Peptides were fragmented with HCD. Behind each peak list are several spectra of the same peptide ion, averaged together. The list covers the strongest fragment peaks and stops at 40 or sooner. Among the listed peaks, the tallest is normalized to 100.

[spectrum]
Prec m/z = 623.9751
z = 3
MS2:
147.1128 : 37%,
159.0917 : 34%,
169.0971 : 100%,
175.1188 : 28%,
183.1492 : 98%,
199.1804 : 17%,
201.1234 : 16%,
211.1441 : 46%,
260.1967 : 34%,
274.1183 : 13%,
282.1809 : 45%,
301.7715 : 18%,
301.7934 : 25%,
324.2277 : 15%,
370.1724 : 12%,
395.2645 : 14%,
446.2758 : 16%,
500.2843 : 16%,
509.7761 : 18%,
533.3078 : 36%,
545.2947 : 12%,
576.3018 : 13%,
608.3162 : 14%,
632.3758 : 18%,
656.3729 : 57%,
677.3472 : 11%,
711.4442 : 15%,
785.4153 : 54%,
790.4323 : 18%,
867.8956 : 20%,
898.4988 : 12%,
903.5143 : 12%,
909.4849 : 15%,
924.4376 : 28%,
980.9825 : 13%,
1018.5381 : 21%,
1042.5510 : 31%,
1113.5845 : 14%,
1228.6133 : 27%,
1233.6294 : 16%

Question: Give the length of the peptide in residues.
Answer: The peptide has 17 residues.

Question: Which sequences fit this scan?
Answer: PHT[Phospho]LIDASGLEVGLPDR (fairly confident)

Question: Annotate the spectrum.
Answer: y1 at 175.12 | y4 at 500.28 | y6 at 656.37 | y7 at 785.42 | y8 at 898.50 | y10 at 1042.55 | y11 at 1113.58 | y12 at 1228.61 | y3-NH3 at 370.17 | b12-H3PO4 2+ at 608.32

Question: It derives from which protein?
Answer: 2,3-bisphosphoglycerate-independent phosphoglycerate mutase (gpmI, P37689), residues 43 to 59.